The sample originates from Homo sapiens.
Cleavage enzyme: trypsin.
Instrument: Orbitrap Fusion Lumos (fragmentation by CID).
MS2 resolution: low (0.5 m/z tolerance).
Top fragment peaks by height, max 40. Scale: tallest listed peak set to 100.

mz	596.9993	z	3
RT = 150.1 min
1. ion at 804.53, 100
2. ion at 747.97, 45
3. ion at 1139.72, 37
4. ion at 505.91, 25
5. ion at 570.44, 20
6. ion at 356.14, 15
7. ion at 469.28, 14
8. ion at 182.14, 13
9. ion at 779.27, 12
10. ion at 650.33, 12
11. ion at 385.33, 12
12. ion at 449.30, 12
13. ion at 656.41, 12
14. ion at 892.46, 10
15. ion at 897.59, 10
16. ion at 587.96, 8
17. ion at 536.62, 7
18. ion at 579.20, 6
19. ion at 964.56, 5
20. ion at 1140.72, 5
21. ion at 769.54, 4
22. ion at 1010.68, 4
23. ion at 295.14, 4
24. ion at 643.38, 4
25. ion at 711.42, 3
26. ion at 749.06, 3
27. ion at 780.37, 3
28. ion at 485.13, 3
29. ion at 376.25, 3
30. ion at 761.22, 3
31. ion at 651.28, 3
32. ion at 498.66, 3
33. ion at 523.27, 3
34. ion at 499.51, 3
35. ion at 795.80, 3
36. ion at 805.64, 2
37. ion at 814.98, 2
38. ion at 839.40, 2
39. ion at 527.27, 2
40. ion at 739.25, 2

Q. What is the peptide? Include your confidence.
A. [+229.1629]-ALLELQLEPEELY, probability 99%

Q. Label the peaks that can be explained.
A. 804.53 b12++ | 747.97 b11++ | 1139.72 b8 | 505.91 b7++ | 570.44 b8++ | 182.14 y1 | 779.27 y6 | 650.33 y5 | 385.33 b5++ | 449.30 b6++ | 656.41 b4 | 892.46 y7 | 897.59 b6 | 1140.72 b8 iso1 | 769.54 b5 | 1010.68 b7 | 295.14 y2 | 780.37 y6 iso1 | 651.28 y5 iso1 | 527.27 b3

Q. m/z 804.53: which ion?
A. mz=804.53; ion=b12++; description=the first 12 residues (ALLELQLEPEEL), charge 2+

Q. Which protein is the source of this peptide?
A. Elongation factor 2 (EEF2, P13639), residues 163 to 175.

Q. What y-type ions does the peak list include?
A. y1, y2, y5, y6 and y7.